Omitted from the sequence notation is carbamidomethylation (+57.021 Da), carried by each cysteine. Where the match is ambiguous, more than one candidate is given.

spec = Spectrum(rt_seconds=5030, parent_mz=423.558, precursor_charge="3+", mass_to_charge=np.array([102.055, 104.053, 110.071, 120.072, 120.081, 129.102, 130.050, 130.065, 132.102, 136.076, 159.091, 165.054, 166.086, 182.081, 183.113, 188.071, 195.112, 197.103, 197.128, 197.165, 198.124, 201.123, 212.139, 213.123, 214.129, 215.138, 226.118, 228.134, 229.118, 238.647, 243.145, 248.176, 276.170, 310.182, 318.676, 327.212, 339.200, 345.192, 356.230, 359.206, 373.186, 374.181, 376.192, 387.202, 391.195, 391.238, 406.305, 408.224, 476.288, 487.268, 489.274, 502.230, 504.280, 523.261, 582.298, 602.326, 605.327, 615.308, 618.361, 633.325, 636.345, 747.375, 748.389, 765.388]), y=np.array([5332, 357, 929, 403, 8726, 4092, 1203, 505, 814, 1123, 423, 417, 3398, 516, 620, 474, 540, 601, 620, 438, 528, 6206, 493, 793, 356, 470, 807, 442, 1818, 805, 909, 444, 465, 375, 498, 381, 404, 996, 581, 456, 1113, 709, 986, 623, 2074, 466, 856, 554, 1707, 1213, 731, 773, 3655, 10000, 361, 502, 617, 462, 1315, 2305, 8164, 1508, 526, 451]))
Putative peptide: KFDIEIGRGSF
Match confidence: tentative
Next best: KFDIELGRGSF - tentative
These differ only by I and L, which have the same mass.
Interpreted peaks under the best match: 166.086 = y(1), 523.261 = y(5), 636.345 = y(6), 318.676 = y(6)++, 765.388 = y(7), 276.170 = b(2), 391.195 = b(3), 504.280 = b(4), 633.325 = b(5), 747.375 = y(7)-H2O, 373.186 = b(3)-H2O, 615.308 = b(5)-H2O, 248.176 = a(2), 476.288 = a(4), 605.327 = a(5), 201.123 = int DI-CO, 214.129 = int GR, 229.118 = int DI, 327.212 = int IGR, 102.055 = E immonium, 120.081 = F immonium

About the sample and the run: Organism of origin: Homo sapiens. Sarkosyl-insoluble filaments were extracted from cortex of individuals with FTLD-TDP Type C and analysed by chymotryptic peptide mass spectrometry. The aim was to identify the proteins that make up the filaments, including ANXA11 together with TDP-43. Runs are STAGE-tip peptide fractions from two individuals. Sample details: material: prefrontal cortex, sarkosyl-insoluble filament extract; clinical group: FTLD-TDP type C; extract: sarkosyl-insoluble, chymotrypsin digest; fraction: 4. The protease used was chymotrypsin. For these measurements the instrument was Q Exactive Plus and fragmentation was done by HCD.